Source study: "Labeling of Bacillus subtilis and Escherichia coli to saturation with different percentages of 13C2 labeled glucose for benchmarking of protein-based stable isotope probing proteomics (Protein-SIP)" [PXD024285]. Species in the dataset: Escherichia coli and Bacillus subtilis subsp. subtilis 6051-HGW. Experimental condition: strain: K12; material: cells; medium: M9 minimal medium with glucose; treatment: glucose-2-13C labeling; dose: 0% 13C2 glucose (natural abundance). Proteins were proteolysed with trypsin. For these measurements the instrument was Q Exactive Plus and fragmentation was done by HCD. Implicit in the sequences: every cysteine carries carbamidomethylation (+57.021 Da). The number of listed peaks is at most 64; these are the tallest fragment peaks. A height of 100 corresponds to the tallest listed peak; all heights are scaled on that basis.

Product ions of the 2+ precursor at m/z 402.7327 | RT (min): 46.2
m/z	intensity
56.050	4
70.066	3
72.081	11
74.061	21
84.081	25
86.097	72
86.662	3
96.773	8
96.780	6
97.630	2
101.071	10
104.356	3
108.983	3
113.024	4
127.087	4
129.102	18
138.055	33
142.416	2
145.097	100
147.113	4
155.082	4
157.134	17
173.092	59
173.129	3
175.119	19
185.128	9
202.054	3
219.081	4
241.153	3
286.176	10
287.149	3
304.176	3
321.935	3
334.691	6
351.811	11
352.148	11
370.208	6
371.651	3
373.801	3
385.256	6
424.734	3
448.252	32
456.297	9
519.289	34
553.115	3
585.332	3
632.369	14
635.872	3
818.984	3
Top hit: TALASSVR
P(correct): 95%
Other candidates: -
PTMs: none
Calculated mass: 803.4501 Da
Explained intensity: 64%
Bonds covered: 4 of 7
From protein: Multidrug export protein EmrA (emrA, P27303)
Taxon: Escherichia coli
Neutral mass: 803.451 Da
Marked peaks: {"imm V": 72.081, "a1": 74.061, "imm L/I": 86.097, "a2": 145.097, "b2-H2O": 155.082, "internal AL-CO": 157.134, "b2": 173.092, "y1": 175.119, "internal AL": 185.128, "b3": 286.176, "y4": 448.252, "y5": 519.289, "y6": 632.369}